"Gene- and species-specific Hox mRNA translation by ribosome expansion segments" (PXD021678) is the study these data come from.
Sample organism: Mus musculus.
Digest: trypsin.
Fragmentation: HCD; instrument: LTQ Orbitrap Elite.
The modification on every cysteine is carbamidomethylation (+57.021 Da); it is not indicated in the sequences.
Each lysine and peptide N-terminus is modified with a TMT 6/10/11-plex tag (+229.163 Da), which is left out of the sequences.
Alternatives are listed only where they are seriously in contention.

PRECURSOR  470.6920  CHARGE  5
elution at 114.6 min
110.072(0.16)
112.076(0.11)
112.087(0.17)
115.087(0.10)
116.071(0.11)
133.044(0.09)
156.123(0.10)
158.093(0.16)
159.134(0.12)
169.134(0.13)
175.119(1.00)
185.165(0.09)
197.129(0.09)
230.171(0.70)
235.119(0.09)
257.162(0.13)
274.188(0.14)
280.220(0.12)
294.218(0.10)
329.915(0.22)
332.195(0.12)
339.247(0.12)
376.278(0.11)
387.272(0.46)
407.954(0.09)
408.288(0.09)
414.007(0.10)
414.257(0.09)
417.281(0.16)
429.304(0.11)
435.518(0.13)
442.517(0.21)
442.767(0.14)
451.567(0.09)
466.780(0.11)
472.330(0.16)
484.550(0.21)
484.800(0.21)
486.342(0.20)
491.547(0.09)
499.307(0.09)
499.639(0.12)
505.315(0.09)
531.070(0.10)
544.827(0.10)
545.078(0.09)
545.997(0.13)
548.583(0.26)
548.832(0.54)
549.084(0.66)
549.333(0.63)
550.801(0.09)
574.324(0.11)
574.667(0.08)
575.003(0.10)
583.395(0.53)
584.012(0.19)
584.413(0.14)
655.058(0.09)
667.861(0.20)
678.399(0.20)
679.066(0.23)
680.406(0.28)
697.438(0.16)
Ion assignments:
| m/z | ion |
|---|---|
| 175.119 | y1 +R |
| 274.188 | y2 +V |
| 387.272 | y3 +L |
| 486.342 | y4 +V |
| 583.395 | y5 +P |
| 697.438 | y6 +N |
| 550.801 | y9 2+ +CSR |
| 667.861 | y11 2+ +PH |
| 294.218 | b1 2+ +K |
| 339.247 | b3 3+ +AK |
| 417.281 | b5 3+ +PH |
| 499.639 | b7 3+ +CS |
| 655.058 | b11 3+ |
| 158.093 | y1-NH3 |
| 257.162 | y2-NH3 |
| 680.406 | y6-NH3 |
| 110.072 | imm H |
| 112.087 | imm R-NH3 |
| 133.044 | imm C(cam) |
| 230.171 | whole tag |
Suggested sequence: KAKPHCSRNPVLVR (prob. 0.99)
Mods: only the fixed ones | Chemical formula: C95[13C]12H184N29[15N]3O24S | Precursor mass error: +1.7 ppm | Bond coverage: 10 of 13 | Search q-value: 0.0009 | Neutral mass: 2348.424 Da